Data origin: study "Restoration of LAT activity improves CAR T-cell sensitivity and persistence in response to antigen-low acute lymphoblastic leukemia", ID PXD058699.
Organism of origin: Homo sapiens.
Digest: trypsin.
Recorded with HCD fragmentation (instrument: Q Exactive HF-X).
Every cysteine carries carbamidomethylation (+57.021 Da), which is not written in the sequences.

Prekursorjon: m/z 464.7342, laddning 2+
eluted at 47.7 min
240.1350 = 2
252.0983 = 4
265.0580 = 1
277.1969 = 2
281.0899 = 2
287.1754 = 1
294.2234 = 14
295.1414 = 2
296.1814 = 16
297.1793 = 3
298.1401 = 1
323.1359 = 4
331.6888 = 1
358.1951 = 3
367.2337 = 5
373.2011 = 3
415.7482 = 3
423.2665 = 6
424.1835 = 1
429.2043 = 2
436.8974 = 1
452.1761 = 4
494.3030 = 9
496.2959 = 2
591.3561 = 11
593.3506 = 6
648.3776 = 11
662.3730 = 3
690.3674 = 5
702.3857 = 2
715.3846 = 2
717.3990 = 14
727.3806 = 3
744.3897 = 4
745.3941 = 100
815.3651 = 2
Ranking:
- LS[Phospho]GPAELR[Label:13C(6)] (secure)
Elemental formula: C30[13C]6H64N11O15P; Mass error: +1.7 ppm; Share of listed intensity explained: 37%; Backbone bonds with an ion: 5 of 7; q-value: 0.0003; Neutral mass: 927.454 Da
Peak labels: 294.2234 = y2 +LR[Label:13C(6)] | 423.2665 = y3 +E | 494.3030 = y4 +A | 591.3561 = y5 +P | 296.1814 = y5(2+) | 648.3776 = y6 +G | 281.0899 = b2 +LS[Phospho] | 277.1969 = y2-17 | 287.1754 = y5-18(2+) | 717.3990 = y7-98 | 240.1350 = b3-98 | 415.7482 = p-98(2+) | 298.1401 = int(PAE)